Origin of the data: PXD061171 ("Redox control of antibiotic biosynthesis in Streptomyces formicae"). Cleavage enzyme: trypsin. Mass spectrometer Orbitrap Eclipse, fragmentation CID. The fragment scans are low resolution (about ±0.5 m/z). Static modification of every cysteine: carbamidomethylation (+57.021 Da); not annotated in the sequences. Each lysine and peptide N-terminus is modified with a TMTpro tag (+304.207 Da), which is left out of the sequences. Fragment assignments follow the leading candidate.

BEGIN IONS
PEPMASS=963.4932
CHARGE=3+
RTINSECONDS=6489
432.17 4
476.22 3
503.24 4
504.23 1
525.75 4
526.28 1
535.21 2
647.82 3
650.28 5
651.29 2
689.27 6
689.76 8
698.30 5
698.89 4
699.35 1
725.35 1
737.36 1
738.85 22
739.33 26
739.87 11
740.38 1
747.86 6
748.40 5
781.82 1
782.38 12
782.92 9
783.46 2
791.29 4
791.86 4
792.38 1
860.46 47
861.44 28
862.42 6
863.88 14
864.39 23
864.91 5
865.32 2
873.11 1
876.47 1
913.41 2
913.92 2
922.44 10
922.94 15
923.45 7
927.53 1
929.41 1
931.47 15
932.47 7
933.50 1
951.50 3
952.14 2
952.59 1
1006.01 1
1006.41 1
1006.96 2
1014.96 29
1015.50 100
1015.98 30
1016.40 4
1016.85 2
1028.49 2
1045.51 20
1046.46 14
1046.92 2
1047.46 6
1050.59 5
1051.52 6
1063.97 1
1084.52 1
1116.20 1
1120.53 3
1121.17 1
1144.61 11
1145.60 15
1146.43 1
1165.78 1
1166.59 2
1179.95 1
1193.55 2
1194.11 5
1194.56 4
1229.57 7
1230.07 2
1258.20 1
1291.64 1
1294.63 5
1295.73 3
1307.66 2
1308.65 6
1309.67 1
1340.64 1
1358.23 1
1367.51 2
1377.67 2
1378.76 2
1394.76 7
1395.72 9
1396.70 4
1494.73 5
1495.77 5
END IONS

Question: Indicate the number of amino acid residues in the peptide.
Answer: 23 residues long.

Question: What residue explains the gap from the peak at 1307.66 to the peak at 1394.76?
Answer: They sit 87.10 apart, and that matches serine (S) (residue mass 87.03).

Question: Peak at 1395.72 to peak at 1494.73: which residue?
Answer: Delta = 99.01; match: valine (V) (residue mass 99.07).

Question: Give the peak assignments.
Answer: 432.17 -> y3 | 503.24 -> y4 | 504.23 -> y4 M+1 | 650.28 -> y5 | 651.29 -> y5 M+1 | 782.38 -> b12-H2O++ | 860.46 -> y7 | 861.44 -> y7 M+1 | 863.88 -> b13-H2O++ | 922.94 -> b14++ | 931.47 -> y8 | 932.47 -> y8 M+1 | 951.50 -> b6 | 1015.50 -> b16++ | 1028.49 -> y9-NH3 | 1045.51 -> y9 | 1046.46 -> y9 M+1 | 1050.59 -> b7 | 1144.61 -> y10 | 1294.63 -> b9 | 1295.73 -> b9 M+1 | 1307.66 -> y11 | 1394.76 -> y12 | 1395.72 -> b10 | 1396.70 -> b10 M+1 | 1494.73 -> b11 | 1495.77 -> b11 M+1

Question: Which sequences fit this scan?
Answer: GVFEDVVDETVSYVNAPLFAQER 0.99

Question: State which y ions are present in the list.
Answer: y3, y4, y5, y7, y8, y9, y10, y11 and y12.

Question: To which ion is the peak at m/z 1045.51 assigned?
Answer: m/z 1045.51 is identified as y9, representing the last 9 residues (NAPLFAQER), charge 1+.

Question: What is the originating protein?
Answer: D-3-phosphoglycerate dehydrogenase (J4032_07885, A0ABY3WLU8), residues 379 to 401; the same sequence is also encoded elsewhere (other genes: 1).